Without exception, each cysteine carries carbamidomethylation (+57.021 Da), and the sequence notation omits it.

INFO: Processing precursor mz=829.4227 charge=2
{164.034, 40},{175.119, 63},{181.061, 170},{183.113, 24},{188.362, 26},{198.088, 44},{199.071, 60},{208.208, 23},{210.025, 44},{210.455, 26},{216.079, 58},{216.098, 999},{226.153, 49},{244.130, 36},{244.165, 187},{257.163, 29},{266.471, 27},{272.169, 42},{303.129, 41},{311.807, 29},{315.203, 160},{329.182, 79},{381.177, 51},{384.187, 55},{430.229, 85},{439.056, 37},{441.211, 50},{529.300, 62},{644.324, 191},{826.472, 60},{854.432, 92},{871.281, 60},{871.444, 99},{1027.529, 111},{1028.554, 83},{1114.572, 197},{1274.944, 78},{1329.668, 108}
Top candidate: SQISQSGVQVDVDAPK
Reliability: 99%
Modified residues: none
Calculated monoisotopic mass: 1656.8319 Da
Bond coverage: 10 of 15
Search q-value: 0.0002
Precursor neutral mass: 1656.831 Da
Order taken from the database: S1-Q2, S4-Q5, G7-V8, Q9-V10, P15-K16
Assigned peaks:
{164.034, 40} <?>,{175.119, 63} <?>,{181.061, 170} <?>,{183.113, 24} <?>,{188.362, 26} <?>,{198.088, 44} <b2-18>,{199.071, 60} <b2-17>,{208.208, 23} <?>,{210.025, 44} <?>,{210.455, 26} <?>,{216.079, 58} <?>,{216.098, 999} <b2>,{226.153, 49} <y2-18>,{244.130, 36} <internal-SGV>,{244.165, 187} <y2>,{257.163, 29} <?>,{266.471, 27} <?>,{272.169, 42} <?>,{303.129, 41} <internal-SQS>,{311.807, 29} <?>,{315.203, 160} <y3>,{329.182, 79} <b3>,{381.177, 51} <?>,{384.187, 55} <?>,{430.229, 85} <y4>,{439.056, 37} <?>,{441.211, 50} <?>,{529.300, 62} <y5>,{644.324, 191} <y6>,{826.472, 60} <?>,{854.432, 92} <y8-17>,{871.281, 60} <?>,{871.444, 99} <y8>,{1027.529, 111} <y10>,{1028.554, 83} <?>,{1114.572, 197} <y11>,{1274.944, 78} <?>,{1329.668, 108} <y13>

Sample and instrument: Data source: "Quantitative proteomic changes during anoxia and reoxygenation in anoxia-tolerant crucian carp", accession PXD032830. The study asks how the proteome of the anoxia-tolerant crucian carp responds to anoxia and reoxygenation. Brain, heart and liver from fish kept in normoxia, five days of anoxia, or five days of anoxia plus one day of reoxygenation (six fish per group) were analysed by label-free proteomics. Recorded for this sample: organism: Carassius carassius. The peptides result from digestion with trypsin. What were the spectra measured on? Q Exactive.